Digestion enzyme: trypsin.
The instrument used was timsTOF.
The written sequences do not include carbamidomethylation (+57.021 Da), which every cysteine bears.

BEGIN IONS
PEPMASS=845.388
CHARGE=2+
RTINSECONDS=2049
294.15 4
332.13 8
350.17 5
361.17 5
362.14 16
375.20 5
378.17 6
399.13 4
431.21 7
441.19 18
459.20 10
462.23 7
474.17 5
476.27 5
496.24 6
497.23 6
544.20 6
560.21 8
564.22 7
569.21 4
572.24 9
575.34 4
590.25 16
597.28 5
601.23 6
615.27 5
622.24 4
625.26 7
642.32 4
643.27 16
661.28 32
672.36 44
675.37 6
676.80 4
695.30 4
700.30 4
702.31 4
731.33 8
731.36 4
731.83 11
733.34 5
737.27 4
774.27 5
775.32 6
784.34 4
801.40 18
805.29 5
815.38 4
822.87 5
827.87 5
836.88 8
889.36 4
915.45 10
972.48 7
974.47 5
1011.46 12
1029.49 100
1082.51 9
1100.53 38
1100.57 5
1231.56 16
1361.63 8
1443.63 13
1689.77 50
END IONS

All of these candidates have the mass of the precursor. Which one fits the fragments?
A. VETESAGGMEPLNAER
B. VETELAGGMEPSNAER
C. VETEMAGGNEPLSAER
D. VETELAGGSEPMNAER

Candidate C. Matched b and y ion counts: 4 for A, 4 for B, 15 for C and 4 for D.

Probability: 0.99
Fragment ions:
- internal-EMA, 332.13
- internal-TEM, 362.14
- y3, 375.20
- a4, 431.21
- b4-H2O, 441.19
- b4, 459.20
- y4, 462.23
- b5-H2O, 572.24
- b5, 590.25
- b6-H2O, 643.27
- b6, 661.28
- y6, 672.36
- b7-H2O, 700.30
- y14++, 731.33
- y14++ isotope, 731.83
- b8, 775.32
- y7, 801.40
- p-NH3++, 836.88
- b9, 889.36
- y8, 915.45
- y9, 972.48
- y10-H2O, 1011.46
- y10, 1029.49
- y11-H2O, 1082.51
- y11, 1100.53
- y12, 1231.56
- y14-H2O, 1443.63
- p, 1689.77